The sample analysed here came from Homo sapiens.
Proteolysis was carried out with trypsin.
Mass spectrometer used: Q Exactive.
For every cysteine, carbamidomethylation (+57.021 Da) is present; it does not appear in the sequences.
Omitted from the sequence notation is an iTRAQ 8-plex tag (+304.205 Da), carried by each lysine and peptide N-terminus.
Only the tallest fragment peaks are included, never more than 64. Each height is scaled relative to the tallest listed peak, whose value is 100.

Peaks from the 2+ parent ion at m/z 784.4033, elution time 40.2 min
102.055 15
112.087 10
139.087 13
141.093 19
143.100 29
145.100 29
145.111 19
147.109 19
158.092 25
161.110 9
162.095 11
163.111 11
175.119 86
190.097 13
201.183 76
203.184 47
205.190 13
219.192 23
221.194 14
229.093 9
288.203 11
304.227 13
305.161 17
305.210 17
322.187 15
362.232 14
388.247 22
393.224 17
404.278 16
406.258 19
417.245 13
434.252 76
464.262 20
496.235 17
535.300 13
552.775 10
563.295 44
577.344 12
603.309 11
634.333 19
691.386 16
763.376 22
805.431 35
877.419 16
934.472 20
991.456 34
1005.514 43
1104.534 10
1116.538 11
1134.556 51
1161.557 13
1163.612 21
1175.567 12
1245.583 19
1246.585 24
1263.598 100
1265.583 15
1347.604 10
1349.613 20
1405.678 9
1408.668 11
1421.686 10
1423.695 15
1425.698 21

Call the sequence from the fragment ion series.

With a charge of 2+, the precursor at m/z 784.4033 amounts to 1566.792 Da as a neutral molecule.

Beginning at water plus a proton (19.018), read the y ions from the C-terminus:
y1 175.119: +156.101 = R
y2 322.187: +147.068 = F
y3 393.224: +71.037 = A
y4 464.262: +71.038 = A
y5 577.344: +113.082 = L/I
y6 691.386: +114.042 = N
y7 805.431: +114.045 = N
y8 934.472: +129.041 = E
y9 1005.514: +71.042 = A
y10 1134.556: +129.042 = E
Step from the last y ion to MH+: 433.24 = E with the terminal +304.21

b ions: N-terminus first, starting mass one proton (1.007):
b1 434.252: +433.245 = E with the terminal +304.21
b2 563.295: +129.043 = E
b3 634.333: +71.038 = A
b4 763.376: +129.043 = E
b5 877.419: +114.043 = N
b6 991.456: +114.037 = N
b7 1104.534: +113.078 = L/I
b8 1175.567: +71.033 = A
Difference between MH+ less water and the last b ion: 374.22 = an open gap

The peptide matched here is EEAENNLAAFR; its mass is calculated as 1566.794 Da. The mass differences alone cannot distinguish L from I.

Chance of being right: 99%
Interpreted peaks: 102.055 [immonium E], 112.087 [immonium R-NH3], 158.092 [y1-NH3], 175.119 [y1], 229.093 [int. NN], 305.161 [y2-NH3], 305.210 [whole tag], 322.187 [y2], 393.224 [y3], 406.258 [a1], 434.252 [b1], 464.262 [y4], 535.300 [a2], 563.295 [b2], 577.344 [y5], 634.333 [b3], 691.386 [y6], 763.376 [b4], 805.431 [y7], 877.419 [b5], 934.472 [y8], 991.456 [b6], 1005.514 [y9], 1104.534 [b7], 1116.538 [y10-H2O], 1134.556 [y10], 1175.567 [b8]